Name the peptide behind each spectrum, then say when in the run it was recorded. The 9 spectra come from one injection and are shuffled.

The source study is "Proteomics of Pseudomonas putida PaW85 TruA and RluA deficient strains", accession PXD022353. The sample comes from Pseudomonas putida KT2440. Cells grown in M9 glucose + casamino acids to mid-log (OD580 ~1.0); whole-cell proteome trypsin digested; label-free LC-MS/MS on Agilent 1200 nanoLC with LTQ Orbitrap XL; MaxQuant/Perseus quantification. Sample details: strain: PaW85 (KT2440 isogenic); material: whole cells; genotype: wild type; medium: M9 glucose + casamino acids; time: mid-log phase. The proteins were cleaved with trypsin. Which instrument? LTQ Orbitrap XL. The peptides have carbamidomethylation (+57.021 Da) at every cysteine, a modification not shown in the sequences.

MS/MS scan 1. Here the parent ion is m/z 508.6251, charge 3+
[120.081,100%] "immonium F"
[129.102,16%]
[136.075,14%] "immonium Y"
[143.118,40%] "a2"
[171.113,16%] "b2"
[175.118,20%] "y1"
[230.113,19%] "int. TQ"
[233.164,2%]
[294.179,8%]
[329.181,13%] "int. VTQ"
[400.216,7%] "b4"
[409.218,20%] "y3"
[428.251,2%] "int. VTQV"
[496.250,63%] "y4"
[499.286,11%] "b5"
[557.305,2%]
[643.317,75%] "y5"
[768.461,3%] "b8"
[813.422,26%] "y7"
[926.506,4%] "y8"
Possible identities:
1. AVTQVVLGIFSYAR, 99%
Recorded at 228.1 min

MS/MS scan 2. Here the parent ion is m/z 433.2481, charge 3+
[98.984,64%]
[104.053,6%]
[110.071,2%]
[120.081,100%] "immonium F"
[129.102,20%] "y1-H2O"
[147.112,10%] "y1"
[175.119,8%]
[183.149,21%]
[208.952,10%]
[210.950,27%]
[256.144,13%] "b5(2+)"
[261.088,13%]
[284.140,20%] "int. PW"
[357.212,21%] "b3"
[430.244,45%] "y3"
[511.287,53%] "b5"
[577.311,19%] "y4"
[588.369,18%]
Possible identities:
1. KLDPGPLFPWK, 99%
Recorded at 167.4 min

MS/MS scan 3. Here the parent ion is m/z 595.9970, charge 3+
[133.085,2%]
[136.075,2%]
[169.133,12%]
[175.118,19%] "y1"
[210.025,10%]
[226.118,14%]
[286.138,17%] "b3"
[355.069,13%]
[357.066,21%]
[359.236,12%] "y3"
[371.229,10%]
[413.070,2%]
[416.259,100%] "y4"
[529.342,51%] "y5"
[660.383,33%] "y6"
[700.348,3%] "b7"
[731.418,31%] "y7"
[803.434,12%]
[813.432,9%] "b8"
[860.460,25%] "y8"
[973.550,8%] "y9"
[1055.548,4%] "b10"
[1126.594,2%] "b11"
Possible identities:
1. LGDIVDSLLEAMLGALR, 99%
Recorded at 259.4 min

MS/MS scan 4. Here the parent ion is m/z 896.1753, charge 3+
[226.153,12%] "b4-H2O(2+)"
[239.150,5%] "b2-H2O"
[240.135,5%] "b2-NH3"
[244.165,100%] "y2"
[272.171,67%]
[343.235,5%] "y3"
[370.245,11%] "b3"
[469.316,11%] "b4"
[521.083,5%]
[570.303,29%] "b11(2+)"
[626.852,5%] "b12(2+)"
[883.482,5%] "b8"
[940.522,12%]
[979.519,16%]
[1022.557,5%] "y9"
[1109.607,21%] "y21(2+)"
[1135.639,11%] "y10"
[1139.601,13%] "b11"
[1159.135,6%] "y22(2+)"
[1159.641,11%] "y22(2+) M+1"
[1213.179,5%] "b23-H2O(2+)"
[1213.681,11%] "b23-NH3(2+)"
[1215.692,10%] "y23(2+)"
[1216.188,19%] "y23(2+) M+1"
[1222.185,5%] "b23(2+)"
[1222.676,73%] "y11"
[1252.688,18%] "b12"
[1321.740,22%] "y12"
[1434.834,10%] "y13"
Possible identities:
1. KQIVADLDAQGLLVSIDDHALKVPK, 99%
Recorded at 191.9 min

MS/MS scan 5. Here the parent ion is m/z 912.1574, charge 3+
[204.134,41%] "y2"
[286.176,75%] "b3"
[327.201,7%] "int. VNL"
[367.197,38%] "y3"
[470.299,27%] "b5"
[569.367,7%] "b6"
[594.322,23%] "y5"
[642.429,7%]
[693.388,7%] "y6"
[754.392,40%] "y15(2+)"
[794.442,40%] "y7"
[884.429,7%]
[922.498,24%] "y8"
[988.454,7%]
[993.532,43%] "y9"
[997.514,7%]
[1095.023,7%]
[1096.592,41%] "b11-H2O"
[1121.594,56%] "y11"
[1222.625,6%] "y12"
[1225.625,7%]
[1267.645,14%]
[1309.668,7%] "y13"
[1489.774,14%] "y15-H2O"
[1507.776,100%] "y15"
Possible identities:
1. TALLAVDDTITLPTSTGAAQTVNLYGK, 99%
Recorded at 202.5 min

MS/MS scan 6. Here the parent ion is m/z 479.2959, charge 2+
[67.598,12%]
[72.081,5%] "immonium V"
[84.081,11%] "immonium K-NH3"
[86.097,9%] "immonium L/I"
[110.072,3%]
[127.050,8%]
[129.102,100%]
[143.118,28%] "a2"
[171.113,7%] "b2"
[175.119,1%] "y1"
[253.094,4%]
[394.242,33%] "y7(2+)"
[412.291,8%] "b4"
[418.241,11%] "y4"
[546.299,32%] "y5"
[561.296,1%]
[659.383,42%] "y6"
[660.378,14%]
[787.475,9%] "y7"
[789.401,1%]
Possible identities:
1. GIKIQVSGR, 99%
Recorded at 60.5 min

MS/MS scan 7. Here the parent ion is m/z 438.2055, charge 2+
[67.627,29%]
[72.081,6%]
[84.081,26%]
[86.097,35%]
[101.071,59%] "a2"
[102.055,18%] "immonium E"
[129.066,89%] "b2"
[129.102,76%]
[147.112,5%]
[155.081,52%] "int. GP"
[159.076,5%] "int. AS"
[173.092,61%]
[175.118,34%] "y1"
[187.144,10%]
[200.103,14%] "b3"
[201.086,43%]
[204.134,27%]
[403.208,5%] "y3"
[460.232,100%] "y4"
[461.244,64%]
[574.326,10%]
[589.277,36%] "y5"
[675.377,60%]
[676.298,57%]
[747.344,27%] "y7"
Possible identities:
1. GAASEGPMR, 99%
Recorded at 34.9 min

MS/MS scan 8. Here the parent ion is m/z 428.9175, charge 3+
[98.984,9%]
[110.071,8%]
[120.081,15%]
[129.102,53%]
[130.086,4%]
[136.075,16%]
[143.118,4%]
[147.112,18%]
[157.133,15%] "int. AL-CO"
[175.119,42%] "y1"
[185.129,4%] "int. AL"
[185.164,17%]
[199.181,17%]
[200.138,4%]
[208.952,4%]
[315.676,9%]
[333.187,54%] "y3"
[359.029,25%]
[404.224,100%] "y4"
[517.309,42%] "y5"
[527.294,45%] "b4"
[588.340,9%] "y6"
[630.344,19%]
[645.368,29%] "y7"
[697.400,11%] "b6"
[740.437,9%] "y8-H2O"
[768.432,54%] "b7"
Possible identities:
1. LREQIGALAGTR, 99%
Recorded at 81.9 min

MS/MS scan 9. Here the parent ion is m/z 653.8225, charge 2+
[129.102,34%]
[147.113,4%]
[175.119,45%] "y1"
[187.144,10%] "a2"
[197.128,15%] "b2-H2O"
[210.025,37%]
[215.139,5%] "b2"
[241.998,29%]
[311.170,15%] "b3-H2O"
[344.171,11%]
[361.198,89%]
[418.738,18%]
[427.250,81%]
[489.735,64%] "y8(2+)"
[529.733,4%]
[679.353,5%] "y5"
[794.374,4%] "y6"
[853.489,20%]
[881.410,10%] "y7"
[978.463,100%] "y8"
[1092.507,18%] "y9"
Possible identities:
1. LTNPSDQNYVR, 99%
Recorded at 68.6 min